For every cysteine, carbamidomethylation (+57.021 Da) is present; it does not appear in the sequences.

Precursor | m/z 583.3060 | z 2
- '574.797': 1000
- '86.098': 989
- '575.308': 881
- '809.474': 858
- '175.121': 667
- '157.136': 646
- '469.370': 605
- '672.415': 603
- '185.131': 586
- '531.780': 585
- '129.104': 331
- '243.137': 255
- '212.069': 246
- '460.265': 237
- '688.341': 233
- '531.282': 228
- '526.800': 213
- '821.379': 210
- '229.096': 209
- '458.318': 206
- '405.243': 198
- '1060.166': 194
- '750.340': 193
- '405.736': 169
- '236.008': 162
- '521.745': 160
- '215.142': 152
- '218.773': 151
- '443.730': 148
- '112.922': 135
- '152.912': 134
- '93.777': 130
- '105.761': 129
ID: NNQHDVAIVR
Reliability: good
Other possibilities: none found
Cleavages seen: 4 of 9
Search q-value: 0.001
Source protein: 2-oxoglutarate dehydrogenase E1 component (sucA, P0AFG5)
Location: 835-844
Neutral mass: 1164.597 Da
Residues whose order the peaks leave open: D5-V9
Identified fragments: 86.10: imm(L/I), 175.12: y_1+, 212.07: b_2-NH3+, 229.10: b_2+, 460.27: y_8-H2O++, 574.80: prec-NH3++, 672.42: y_6+, 809.47: y_7+

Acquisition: Source organism: Escherichia coli. Experimental condition: material: cells; extract: insoluble protein aggregates (detergent-washed pellet). Digestion enzyme: trypsin. Data were collected on Q Exactive HF.